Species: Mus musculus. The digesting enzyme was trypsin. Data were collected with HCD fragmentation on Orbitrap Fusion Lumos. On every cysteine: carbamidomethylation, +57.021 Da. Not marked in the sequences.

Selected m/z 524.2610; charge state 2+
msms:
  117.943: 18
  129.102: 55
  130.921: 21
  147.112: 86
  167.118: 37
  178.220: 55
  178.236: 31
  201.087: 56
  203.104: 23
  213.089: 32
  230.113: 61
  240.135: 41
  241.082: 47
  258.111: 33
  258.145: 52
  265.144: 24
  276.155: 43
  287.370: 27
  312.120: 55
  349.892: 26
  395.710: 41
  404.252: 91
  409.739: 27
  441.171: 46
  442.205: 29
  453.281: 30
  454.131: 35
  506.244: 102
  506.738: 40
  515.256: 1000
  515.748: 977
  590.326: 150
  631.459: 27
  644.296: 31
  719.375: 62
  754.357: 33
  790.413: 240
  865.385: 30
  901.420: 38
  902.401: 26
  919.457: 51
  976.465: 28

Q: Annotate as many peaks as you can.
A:
mz,ion
147.112,y1 +K
276.155,y2 +E
404.252,y3 +K
590.326,y4 +W
719.375,y5 +E
790.413,y6 +A
395.710,y6 2+
919.457,y7 +E
258.111,b2 +QE
901.420,b7
129.102,y1-H2O
258.145,y2-H2O
241.082,b2-NH3
312.120,b3-NH3
754.357,b6-H2O
442.205,b7-H2O 2+
230.113,a2
515.256,p-H2O 2+
515.748,p-NH3 2+
201.087,int. EA

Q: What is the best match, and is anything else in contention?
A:
- QEAEWKEK	99%

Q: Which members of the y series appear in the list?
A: y1, y2, y3, y4, y5, y6 and y7.

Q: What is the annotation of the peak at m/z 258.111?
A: The signal at m/z 258.111 corresponds to b2, namely the first 2 residues (QE), charge 1+.

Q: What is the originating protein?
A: Clathrin light chain A (Clta, O08585), residues 130 to 137.